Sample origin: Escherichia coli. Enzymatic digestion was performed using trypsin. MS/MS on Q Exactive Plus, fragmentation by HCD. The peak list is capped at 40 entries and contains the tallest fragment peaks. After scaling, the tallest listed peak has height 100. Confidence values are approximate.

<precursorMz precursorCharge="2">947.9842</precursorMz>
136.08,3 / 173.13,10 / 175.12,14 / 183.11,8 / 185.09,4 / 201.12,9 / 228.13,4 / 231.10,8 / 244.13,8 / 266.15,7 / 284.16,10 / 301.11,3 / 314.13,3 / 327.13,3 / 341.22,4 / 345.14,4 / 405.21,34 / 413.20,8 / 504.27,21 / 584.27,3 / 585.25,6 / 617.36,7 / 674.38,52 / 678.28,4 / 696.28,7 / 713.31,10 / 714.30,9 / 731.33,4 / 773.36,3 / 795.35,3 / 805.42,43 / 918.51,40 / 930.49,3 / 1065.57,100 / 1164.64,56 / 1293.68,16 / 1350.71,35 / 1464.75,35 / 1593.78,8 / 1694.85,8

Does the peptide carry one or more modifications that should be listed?
The answer is no.

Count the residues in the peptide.
Number of residues: 17.

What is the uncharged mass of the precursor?
Computed: 1893.954 Da. Method: (m/z − 1.00728) × 2.

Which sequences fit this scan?
VTTENGEVFLMGLVTER (99%)

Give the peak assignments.
175.12 y1 | 405.21 y3 | 504.27 y4 | 617.36 y5 | 674.38 y6 | 805.42 y7 | 918.51 y8 | 1065.57 y9 | 1164.64 y10 | 1293.68 y11 | 1350.71 y12 | 1464.75 y13 | 1593.78 y14 | 1694.85 y15 | 201.12 b2 | 731.33 b7 | 183.11 b2-H2O | 284.16 b3-H2O | 413.20 b4-H2O | 584.27 b6-H2O | 585.25 b6-NH3 | 713.31 b7-H2O | 714.30 b7-NH3 | 173.13 a2 | 231.10 int(TE) | 301.11 int(ENG) | 327.13 int(TEN-H2O) | 345.14 int(TEN)

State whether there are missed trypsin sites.
Count: 0.

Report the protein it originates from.
Outer membrane lipoprotein DolP (dolP, P64598), residues 149 to 165.

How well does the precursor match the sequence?
The theoretical m/z is 947.9826, which gives an error of +1.7 ppm.

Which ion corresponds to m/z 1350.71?
The ion at m/z 1350.71 is y12, corresponding to the last 12 residues (GEVFLMGLVTER), charge 1+.